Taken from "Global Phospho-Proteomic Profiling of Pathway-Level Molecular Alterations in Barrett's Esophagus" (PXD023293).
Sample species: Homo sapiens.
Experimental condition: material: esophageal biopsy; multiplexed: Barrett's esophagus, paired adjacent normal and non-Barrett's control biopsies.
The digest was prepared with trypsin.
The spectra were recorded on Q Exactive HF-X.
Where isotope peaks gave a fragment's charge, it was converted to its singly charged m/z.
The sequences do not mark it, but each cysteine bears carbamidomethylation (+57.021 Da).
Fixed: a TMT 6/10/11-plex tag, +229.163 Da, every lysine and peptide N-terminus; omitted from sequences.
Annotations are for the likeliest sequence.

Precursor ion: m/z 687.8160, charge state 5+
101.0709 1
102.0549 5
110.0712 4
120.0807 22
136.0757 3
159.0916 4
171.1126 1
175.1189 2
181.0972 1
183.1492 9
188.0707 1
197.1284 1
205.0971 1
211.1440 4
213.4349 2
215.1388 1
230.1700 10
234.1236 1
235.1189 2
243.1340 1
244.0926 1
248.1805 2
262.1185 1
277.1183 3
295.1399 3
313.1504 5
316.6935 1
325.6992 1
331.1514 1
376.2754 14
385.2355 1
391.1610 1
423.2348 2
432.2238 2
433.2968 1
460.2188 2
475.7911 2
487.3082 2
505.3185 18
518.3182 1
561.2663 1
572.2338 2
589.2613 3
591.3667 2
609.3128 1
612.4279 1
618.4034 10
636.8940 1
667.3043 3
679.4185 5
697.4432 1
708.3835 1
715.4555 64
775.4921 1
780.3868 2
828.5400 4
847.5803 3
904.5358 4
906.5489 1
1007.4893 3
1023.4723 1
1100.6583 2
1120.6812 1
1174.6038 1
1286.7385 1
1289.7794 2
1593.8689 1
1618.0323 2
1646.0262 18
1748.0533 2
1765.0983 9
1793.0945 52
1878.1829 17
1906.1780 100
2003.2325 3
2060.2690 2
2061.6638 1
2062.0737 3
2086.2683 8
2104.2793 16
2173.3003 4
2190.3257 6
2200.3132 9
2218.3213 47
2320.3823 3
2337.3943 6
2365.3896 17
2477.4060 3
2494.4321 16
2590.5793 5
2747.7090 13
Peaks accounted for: 376.2754 [y1 +K], 505.3185 [y2 +E], 618.4034 [y3 +L], 715.4555 [y4 +P], 828.5400 [y5 +L], 847.5803 [b3 +FKL], 1646.0262 [b8], 1793.0945 [b9 +F], 1906.1780 [b10 +I], 2003.2325 [b11 +P], 2104.2793 [b12 +T], 2218.3213 [b13 +N], 2365.3896 [b14 +F], 2494.4321 [b15 +E], 487.3082 [y2-H2O], 697.4432 [y4-H2O], 2086.2683 [b12-H2O], 2200.3132 [b13-H2O], 1100.6583 [b13-H2O++], 2477.4060 [b15-NH3], 1618.0323 [a8], 1765.0983 [a9], 1878.1829 [a10], 2190.3257 [a13], 2337.3943 [a14], 183.1492 [int LP-CO], 211.1440 [int LP], 215.1388 [int EI-CO], 234.1236 [int NF-CO], 243.1340 [int EI], 244.0926 [int NE], 262.1185 [int NF], 277.1183 [int EF], 295.1399 [int PTN-H2O], 313.1504 [int PTN], 391.1610 [int NEF], 460.2188 [int PTNF], 589.2613 [int PTNFE], 102.0549 [Imm-E], 120.0807 [Imm-F], 230.1700 [intact tag]
Putative peptide: FKLPTKNEFIPTNFEILPLEK (99%)
PTMs: only the fixed ones
Formula: C153[13C]16H268N30[15N]4O40
Precursor error: +1.0 ppm
Explained intensity: 83%
Backbone bonds with an ion: 14 of 20
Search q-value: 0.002
From protein: Insulin-degrading enzyme (IDE, P14735)
Position in protein: 522-542
Taxon: Homo sapiens
Order not fixed by the main ion series: F1-L3, P4-E8